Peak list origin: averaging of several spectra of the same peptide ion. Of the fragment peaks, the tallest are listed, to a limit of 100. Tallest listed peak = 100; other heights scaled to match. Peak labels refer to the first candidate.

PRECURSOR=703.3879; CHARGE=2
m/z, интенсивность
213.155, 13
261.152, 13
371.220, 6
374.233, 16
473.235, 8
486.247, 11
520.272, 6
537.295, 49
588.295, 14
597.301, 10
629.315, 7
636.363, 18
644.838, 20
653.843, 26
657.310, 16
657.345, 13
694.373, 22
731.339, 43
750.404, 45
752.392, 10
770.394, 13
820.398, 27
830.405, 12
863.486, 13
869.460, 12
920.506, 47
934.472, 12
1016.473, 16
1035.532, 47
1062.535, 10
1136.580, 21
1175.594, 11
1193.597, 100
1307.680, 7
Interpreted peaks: b2 213.155 | y2 261.152 | b4 371.220 | y3 374.233 | b5 486.247 | y4-NH3 520.272 | y4 537.295 | y11-H2O^2 588.295 | y11^2 597.301 | y5 636.363 | y12-H2O^2 644.838 | y12^2 653.843 | prec-H2O^2 694.373 | y6 750.404 | b8 770.394 | y7 863.486 | b9 869.460 | y8 920.506 | y9 1035.532 | y10 1136.580 | y11-H2O 1175.594 | y11 1193.597
Peptide: VLGTDGLNVYLNK
Certainty: secure, 99%
Modifications: none
Elemental formula: C63H104N16O20
From protein: Casein kinase II subunit alpha (ACK2, P28523)
Position in protein: 243-255
Residues whose order the peaks leave open: N12-K13

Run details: Sample organism: Zea mays. Fragment ions were generated by CID.